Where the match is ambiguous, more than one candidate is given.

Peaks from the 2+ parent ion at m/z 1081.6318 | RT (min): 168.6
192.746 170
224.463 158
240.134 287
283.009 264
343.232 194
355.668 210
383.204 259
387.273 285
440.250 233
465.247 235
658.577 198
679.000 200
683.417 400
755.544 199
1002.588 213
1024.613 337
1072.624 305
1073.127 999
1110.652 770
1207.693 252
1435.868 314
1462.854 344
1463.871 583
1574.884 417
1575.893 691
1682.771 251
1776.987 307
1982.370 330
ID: LSGISLPERVPLSLPSELVR, probability 60%
Precursor neutral mass: 2161.249 Da
Fragment assignments: y(3) at 387.273 | y(10) at 1110.652 | y(12) 2+ at 683.417 | b(14) at 1462.854 | y(14)-NH3 at 1574.884 | b(3)-H2O at 240.134 | b(5)-H2O at 440.250 | precursor-H2O 2+ at 1072.624 | precursor-NH3 2+ at 1073.127 | internal PER at 383.204 | y(14)-NH3 isotope at 1575.893

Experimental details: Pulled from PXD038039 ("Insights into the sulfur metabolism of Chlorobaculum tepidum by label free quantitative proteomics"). Sample: Chlorobaculum tepidum TLS. Conditions of this sample: material: whole cell lysate; time: 40 hours post incubation. Digestion was done with trypsin. Peptide fragmentation: HCD.